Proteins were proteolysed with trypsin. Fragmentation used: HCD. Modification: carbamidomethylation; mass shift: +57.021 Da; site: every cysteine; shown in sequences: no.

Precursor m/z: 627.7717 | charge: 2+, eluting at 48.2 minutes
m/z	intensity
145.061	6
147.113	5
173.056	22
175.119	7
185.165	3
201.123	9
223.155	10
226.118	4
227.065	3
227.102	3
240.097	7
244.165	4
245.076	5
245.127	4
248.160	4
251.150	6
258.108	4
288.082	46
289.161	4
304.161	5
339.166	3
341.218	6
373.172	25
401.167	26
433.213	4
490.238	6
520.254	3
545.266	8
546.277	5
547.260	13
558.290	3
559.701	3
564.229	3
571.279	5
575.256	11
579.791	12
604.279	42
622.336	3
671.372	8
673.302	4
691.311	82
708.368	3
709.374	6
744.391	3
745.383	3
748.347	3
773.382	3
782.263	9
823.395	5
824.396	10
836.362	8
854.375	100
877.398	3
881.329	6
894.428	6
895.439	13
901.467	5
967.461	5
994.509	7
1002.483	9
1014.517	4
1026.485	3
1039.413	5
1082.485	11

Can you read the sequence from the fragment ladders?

A precursor at m/z 627.7717 with charge 2+ means a neutral mass of 1253.529 Da.

y ions read from the C-terminal end; the starting point is water plus a proton (19.018):
y1 175.119: +156.101 = R
y? 433.213: +258.094 = a gap consistent with E + E
y? 490.238: +57.025 = G
y? 547.260: +57.022 = G
y? 604.279: +57.019 = G
y? 691.311: +87.032 = S
y? 854.375: +163.064 = Y
y? 967.461: +113.086 = L/I
y? 1082.485: +115.024 = D
Last y ion to MH+: 172.05 = a gap that may be D + G (this step gives no order)

b ladder as read from the N-terminus, with a proton (1.007) as the base:
b? 173.056: +172.049 = a gap that may be D + G (this step gives no order)
b? 288.082: +115.026 = D
b? 401.167: +113.085 = L/I
b? 564.229: +163.062 = Y

So far the sequence reads <gap 172.049>DLYSGGG<gap 258.094>R, with masses in place of the unread parts. Leu and Ile weigh the same, so both are written L.

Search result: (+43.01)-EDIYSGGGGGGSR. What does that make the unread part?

The gap of 172.049 is (+43.01)-E, calculated 172.048.
The gap of 258.094 is GGGS, calculated 258.096.
The peptide's calculated mass is 1253.527 Da.

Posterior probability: 0.99
Labelled peaks: a1 at 145.061, b1 at 173.056, y1 at 175.119, y2-NH3 at 245.127, b2 at 288.082, a3 at 373.172, b3 at 401.167, y5 at 433.213, y6 at 490.238, y7 at 547.260, b4 at 564.229, y8 at 604.279, y9-H2O at 673.302, y9 at 691.311, y10-H2O at 836.362, y10 at 854.375, y11 at 967.461, y12 at 1082.485